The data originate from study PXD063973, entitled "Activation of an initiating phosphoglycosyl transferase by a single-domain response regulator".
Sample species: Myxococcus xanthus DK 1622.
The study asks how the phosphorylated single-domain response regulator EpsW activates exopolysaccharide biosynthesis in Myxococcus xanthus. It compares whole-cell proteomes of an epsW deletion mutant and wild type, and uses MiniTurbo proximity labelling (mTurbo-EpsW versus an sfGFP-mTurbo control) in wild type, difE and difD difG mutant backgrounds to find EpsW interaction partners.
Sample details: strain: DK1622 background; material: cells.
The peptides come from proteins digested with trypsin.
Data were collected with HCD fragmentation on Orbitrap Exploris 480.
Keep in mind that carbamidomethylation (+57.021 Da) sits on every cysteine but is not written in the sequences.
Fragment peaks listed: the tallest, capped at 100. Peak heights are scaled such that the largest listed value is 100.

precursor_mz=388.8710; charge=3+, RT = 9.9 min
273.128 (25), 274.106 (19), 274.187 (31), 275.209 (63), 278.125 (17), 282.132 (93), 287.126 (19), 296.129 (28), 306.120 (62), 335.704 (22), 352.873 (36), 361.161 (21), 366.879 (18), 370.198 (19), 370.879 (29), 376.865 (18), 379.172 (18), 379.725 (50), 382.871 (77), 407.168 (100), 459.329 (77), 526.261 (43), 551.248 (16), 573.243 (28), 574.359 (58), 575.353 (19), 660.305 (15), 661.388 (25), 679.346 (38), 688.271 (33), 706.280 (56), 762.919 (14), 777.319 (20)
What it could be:
1. (pyro)-QGHTPSDALKK (99%)
Modifications: cyclisation to pyroglutamate on the N-terminus | Molecular formula: C50H81N15O17 | Calculated mass: 1163.5935 Da | Error: -2.0 ppm | Share of listed intensity explained: 62% | Bonds covered: 7 of 10 | Protein: Acetyl-coenzyme A synthetase (acsA, Q1D984) | Residues: 580-590 | Species: Myxococcus xanthus | Precursor neutral mass: 1163.591 Da
Peak labels: 274.106 -> int. SDA, 275.209 -> y(2), 278.125 -> a(3), 287.126 -> b(6)-H2O 2+, 296.129 -> b(6) 2+, 306.120 -> b(3), 379.172 -> a(4), 379.725 -> y(7) 2+, 382.871 -> precursor-H2O 3+, 407.168 -> b(4), 459.329 -> y(4), 573.243 -> b(6)-H2O, 574.359 -> y(5), 661.388 -> y(6), 688.271 -> b(7)-H2O, 706.280 -> b(7), 777.319 -> b(8)